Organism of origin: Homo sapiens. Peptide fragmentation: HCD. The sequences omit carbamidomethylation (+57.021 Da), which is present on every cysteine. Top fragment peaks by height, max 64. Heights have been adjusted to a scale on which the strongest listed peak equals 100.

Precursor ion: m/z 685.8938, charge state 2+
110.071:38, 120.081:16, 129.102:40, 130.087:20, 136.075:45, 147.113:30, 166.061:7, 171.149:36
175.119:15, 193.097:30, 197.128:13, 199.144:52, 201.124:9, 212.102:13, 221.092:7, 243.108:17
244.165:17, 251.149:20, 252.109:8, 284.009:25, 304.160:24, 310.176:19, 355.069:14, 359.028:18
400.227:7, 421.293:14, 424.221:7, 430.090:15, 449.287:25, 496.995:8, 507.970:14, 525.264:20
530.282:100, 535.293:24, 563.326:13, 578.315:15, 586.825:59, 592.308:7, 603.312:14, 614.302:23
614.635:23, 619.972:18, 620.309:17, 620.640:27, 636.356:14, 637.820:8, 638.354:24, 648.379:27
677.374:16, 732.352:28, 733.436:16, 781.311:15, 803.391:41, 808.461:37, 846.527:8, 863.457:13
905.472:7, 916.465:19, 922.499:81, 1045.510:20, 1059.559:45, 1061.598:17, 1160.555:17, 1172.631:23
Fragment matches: 530.282 is y(9) 2+, 922.499 is y(8), 586.825 is y(10) 2+, 199.144 is b(2), 1059.559 is y(9), 136.075 is immonium Y, 129.102 is y(1)-H2O, 110.071 is immonium H, 808.461 is y(7), 171.149 is a(2), 147.113 is y(1), 449.287 is b(4), 638.354 is y(5), 1172.631 is y(10), 251.149 is IH internal, 525.264 is y(4), 130.087 is y(1)-NH3, 310.176 is y(2), 1061.598 is b(10), 733.436 is b(7), 677.374 is precursor-NH3 2+, 578.315 is y(10)-NH3 2+, 636.356 is y(11) 2+, 421.293 is a(4), 563.326 is b(5), 846.527 is b(8), 252.109 is HN internal, 905.472 is y(8)-NH3, 424.221 is y(3)
Top hit: VVIHNGIITNYK (prob. 99%)
Elemental formula: C63H103N17O17; Mass error: +0.9 ppm; Explained intensity: 58%; Bonds covered: 10 of 11; Protein: Glutamine--fructose-6-phosphate aminotransferase [isomerizing] 2 (GFPT2, O94808); Protein positions: 116-127